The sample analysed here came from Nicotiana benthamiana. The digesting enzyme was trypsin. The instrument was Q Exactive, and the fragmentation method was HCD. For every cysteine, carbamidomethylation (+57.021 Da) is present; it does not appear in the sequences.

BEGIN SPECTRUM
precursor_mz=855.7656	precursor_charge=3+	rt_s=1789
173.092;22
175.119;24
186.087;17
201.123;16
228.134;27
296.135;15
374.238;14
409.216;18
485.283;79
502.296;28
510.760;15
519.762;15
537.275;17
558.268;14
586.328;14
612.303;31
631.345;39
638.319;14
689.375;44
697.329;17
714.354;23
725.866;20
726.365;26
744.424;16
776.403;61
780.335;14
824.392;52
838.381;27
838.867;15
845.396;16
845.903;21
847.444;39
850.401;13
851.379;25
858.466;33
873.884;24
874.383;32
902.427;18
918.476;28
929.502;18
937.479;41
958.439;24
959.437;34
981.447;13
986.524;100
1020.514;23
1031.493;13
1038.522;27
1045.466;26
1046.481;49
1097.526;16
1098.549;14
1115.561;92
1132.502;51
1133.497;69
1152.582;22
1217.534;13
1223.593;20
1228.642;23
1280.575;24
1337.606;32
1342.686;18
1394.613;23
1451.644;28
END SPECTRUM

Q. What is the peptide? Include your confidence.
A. SAHLQTADLTNANLEGANLEGANLK
Confidence: near certain, 99%
Lower-ranked matches: none close

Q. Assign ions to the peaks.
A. 374.238: y3; 502.296: y5; 631.345: y6; 744.424: y7; 858.466: y8; 929.502: y9; 986.524: y10; 1115.561: y11; 1228.642: y12; 1342.686: y13; 296.135: b3; 409.216: b4; 537.275: b5; 638.319: b6; 824.392: b8; 937.479: b9; 1038.522: b10; 519.762: b10++; 1152.582: b11; 1223.593: b12; 612.303: b12++; 725.866: b14++; 1098.549: y11-NH3; 1020.514: b10-H2O; 510.760: b10-H2O++; 845.903: b17-NH3++; 902.427: b18-H2O++; 173.092: int TA; 186.087: int NA; 228.134: int NL; 726.365: b14++ iso1
Probably mixed in: GSLGGGFSSGGFSGGSFSR, charge 2, m/z 854.39; its peaks: 175.119: y1; 697.329: y7; 958.439: y10; 1045.466: y11; 1132.502: y12